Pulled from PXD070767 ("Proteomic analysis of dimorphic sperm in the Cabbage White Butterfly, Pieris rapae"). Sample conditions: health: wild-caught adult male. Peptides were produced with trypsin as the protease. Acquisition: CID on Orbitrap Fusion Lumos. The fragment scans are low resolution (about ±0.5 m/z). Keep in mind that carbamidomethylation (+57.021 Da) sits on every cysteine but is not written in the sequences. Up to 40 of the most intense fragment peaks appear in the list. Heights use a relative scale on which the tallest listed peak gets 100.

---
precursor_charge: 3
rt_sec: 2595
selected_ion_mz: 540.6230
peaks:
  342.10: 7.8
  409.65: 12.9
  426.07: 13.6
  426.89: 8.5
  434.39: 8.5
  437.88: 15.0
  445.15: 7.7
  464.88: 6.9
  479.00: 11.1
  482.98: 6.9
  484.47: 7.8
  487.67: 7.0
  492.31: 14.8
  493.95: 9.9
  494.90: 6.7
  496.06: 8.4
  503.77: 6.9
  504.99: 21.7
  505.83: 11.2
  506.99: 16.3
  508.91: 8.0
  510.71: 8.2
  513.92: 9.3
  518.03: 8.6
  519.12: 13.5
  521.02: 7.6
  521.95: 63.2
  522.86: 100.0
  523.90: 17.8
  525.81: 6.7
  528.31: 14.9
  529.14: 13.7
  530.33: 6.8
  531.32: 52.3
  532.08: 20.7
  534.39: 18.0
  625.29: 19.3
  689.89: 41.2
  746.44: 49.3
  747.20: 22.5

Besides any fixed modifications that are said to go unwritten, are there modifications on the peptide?
The answer is no.

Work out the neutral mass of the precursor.
1618.847 Da. Working: subtract the proton mass 1.00728 from the m/z, then multiply by 3.

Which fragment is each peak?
[(409.65, "y6^2"), (437.88, "y7^2 +G"), (519.12, "y8^2 +Y"), (625.29, "y10^2 +IV"), (689.89, "y11^2 +E"), (484.47, "b4"), (746.44, "b6 or y12^2")]

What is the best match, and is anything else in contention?
KIEIVYGPECQKR - firm, 99%

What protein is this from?
Metalloendopeptidase (PIBRA_LOCUS9471, A0A9P0TTJ7, Pieris brassicae), residues 98 to 110; number of other genes with the same peptide: 1.

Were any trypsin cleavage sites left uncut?
2 missed, following K1 and K12.

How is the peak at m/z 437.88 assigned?
m/z 437.88 is identified as y7^2, representing the last 7 residues (GPECQKR), charge 2+.